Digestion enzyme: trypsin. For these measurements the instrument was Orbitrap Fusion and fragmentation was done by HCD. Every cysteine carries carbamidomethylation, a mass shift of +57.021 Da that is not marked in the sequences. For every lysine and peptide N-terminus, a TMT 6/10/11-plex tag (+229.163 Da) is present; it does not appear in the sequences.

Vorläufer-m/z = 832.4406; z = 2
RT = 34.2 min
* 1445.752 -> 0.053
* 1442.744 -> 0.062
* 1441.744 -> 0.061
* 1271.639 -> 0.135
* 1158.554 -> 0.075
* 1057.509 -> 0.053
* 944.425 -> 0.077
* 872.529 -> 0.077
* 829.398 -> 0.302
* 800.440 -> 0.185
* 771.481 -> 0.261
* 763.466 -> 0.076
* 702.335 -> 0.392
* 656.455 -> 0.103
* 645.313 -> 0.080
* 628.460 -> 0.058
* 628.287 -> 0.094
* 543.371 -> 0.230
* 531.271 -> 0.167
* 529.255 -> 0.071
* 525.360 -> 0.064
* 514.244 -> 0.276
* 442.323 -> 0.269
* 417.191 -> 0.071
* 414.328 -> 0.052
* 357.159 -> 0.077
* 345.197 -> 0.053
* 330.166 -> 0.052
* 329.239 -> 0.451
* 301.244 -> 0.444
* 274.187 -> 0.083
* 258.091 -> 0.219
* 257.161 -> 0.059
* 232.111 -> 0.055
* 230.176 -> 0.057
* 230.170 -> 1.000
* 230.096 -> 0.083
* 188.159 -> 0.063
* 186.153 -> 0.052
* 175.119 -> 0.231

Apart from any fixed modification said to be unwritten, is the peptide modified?
Yes, modified as follows: oxidation on M7.

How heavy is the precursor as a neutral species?
In daltons, 1662.867, from (m/z − 1.00728) × 2.

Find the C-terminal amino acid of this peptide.
Arginine [R].

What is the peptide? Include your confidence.
VLTLDTM[+15.9949]NPCVR
Match probability: 0.99

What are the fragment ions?
230.17 intact tag; 329.24 b1; 301.24 a1; 829.40 y7-CH4SO; 514.24 y4-NH3; 442.32 b2; 771.48 b5; 175.12 y1; 543.37 b3; 258.09 internal-PC; 800.44 p-CH4SO 2+; 531.27 y4; 1271.64 y11-CH4SO; 656.46 b4; 628.29 y5-NH3; 230.10 internal-PC-CO; 274.19 y2; 645.31 y5; 944.43 y8-CH4SO; 357.16 internal-PCV; 872.53 b6; 1158.55 y10-CH4SO; 417.19 y3-NH3; 525.36 b3-H2O; 257.16 y2-NH3; 628.46 a4; 1057.51 y9-CH4SO; 330.17 internal-TLD; 414.33 a2

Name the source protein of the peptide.
Alanine aminotransferase 1 (Gpt, P25409), residues 20 to 31.